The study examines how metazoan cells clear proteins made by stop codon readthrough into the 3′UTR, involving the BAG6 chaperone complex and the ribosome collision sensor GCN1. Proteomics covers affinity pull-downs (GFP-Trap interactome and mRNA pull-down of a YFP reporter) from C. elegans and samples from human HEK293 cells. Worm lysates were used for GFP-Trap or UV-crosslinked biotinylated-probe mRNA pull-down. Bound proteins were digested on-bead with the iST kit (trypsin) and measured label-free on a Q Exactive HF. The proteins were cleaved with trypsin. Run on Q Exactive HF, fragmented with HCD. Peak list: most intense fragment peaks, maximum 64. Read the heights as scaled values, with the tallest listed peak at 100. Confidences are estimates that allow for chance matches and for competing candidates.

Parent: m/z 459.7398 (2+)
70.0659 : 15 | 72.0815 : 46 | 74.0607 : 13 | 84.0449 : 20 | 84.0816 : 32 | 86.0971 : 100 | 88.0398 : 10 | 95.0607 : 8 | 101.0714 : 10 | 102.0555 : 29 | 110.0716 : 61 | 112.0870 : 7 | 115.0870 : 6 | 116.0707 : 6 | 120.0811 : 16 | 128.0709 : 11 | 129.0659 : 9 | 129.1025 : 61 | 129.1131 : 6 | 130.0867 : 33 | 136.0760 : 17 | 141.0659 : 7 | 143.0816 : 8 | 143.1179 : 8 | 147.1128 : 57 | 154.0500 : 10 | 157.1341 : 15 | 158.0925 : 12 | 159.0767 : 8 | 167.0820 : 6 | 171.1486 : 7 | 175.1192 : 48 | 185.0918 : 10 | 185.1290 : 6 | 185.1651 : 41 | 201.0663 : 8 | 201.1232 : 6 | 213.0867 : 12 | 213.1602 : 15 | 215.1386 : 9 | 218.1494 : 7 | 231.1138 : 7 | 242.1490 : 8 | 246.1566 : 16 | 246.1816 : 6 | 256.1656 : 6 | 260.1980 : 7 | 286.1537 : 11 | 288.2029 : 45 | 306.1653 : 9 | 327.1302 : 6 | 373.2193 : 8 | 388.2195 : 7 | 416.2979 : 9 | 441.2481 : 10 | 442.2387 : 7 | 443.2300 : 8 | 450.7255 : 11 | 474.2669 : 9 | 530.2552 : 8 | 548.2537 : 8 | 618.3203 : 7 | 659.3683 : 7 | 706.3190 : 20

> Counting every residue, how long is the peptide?
9 residues long.

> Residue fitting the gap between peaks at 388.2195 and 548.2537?
A residue mass of 160.0306, that of cysteine (C) with carbamidomethylation, matches the observed gap of 160.0342.

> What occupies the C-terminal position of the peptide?
Lysine, symbol K.

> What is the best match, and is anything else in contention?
{"LVASC[Carbamidomethyl]GPSK": "99%"}

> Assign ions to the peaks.
y1	147.11
y4	388.22
y5	548.25
y7	706.32
b2	213.16
y1-H2O	129.10
y1-NH3	130.09
a2	185.17
imm P	70.07
imm V	72.08
imm K-NH3	84.08
imm L/I	86.10

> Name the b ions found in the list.
b2.